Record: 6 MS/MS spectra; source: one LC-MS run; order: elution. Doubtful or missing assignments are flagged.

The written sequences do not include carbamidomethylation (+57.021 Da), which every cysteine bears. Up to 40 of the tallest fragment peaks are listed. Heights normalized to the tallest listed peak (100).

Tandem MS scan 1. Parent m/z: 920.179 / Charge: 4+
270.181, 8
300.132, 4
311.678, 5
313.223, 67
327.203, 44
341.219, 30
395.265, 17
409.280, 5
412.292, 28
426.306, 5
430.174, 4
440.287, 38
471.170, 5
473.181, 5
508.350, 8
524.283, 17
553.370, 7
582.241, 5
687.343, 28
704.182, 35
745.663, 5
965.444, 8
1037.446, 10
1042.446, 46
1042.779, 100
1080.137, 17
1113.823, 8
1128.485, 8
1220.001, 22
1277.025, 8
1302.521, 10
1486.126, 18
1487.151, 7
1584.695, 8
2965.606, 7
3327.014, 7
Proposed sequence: LGGIVLPNDGQCHLENNVYTMSHYYDYPSIAH - 90%
Annotation: 524.283 [y5], 687.343 [y6], 965.444 [y8], 1128.485 [y9], 1584.695 [y13], 1042.446 [y26(3+)], 1080.137 [y27(3+)], 341.219 [b4], 440.287 [b5], 553.370 [b6], 1487.151 [b26-18(2+)], 313.223 [a4], 412.292 [a5], 270.181 [int GIV], 327.203 [int GGIV], 1042.779 [y26(3+) iso1]

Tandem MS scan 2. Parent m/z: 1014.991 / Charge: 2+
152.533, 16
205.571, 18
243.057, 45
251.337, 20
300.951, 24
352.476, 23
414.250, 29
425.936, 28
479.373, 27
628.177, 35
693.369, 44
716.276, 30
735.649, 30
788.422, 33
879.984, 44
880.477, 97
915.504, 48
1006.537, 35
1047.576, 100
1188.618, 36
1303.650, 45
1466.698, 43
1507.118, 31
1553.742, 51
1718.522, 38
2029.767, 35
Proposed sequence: QSFLSYN(deam)GAEQFLEPARA - 90%
Annotation: 414.250 [y4], 1188.618 [y11], 1303.650 [y12], 1466.698 [y13], 1553.742 [y14]

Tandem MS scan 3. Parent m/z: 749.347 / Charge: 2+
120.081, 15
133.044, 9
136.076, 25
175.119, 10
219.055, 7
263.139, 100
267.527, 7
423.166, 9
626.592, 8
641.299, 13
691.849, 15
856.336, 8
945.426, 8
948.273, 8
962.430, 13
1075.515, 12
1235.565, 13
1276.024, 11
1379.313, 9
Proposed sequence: HFQEVSSFLCPF - 90%
Annotation: 263.139 [y2], 423.166 [y3], 641.299 [b5], 962.430 [b8], 1075.515 [b9], 120.081 [F immonium], 133.044 [C(cam) immonium]

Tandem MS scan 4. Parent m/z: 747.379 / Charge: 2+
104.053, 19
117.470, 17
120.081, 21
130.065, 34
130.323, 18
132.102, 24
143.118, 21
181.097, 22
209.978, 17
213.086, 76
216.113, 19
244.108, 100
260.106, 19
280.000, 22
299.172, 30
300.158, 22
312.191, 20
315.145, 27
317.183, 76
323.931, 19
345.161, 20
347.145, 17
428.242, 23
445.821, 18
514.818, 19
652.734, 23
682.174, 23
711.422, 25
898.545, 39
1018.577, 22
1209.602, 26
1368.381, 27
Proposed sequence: GWAPTLIGYSMQGL - 60%; alternatively something else - 40%
Annotation: 132.102 [y1], 317.183 [y3], 244.108 [b2], 315.145 [b3], 299.172 [y3-18], 300.158 [y3-17], 216.113 [a2], 312.191 [int PTL], 104.053 [M immonium]

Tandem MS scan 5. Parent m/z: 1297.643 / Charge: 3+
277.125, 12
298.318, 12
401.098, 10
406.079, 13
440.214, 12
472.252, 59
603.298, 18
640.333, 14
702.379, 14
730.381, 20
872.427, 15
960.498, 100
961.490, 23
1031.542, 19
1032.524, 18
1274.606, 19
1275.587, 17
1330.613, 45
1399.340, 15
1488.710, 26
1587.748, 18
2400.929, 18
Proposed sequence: VENEEPFEGSLVPSTATVTVDVVDVNEAPIFMPAER at M+3 - 60%; alternatively something else - 40%
Annotation: 472.252 [y4], 603.298 [y5], 960.498 [y8], 1031.542 [y9], 1274.606 [y11], 1488.710 [y13], 1330.613 [b12]

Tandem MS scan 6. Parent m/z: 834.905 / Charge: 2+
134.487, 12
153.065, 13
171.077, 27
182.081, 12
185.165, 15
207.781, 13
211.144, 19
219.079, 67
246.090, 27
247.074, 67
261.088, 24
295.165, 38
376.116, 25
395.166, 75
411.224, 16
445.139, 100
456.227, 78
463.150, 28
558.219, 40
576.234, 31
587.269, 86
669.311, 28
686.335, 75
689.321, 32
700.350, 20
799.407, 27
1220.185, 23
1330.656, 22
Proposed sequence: DMESLLPLMNMVIY - 99%
Annotation: 182.081 [y1], 295.165 [y2], 247.074 [b2], 376.116 [b3], 463.150 [b4], 576.234 [b5], 689.321 [b6], 445.139 [b4-18], 558.219 [b5-18], 219.079 [a2], 211.144 [int LP], 246.090 [int MN], 261.088 [int ME], 456.227 [int PLMN], 587.269 [int PLMNM], 686.335 [int PLMNMV]

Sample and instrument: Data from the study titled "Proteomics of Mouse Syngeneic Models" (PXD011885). The sample was taken from Mus musculus. Ten commonly used mouse syngeneic tumor models were characterised by proteomics, alongside genomics and transcriptomics, to compare them with human tumors for immuno-oncology model selection. Cells grown in vitro and tumors grown in immunocompetent strain-matched mice were split into membrane-enriched and soluble fractions. These runs are membrane fractions, one per model. Conditions of this sample: strain: 4T1; tumor type: breast cancer; extract: membrane-enriched fraction. Digested with trypsin. The spectra come from Q Exactive, and fragmentation was by HCD.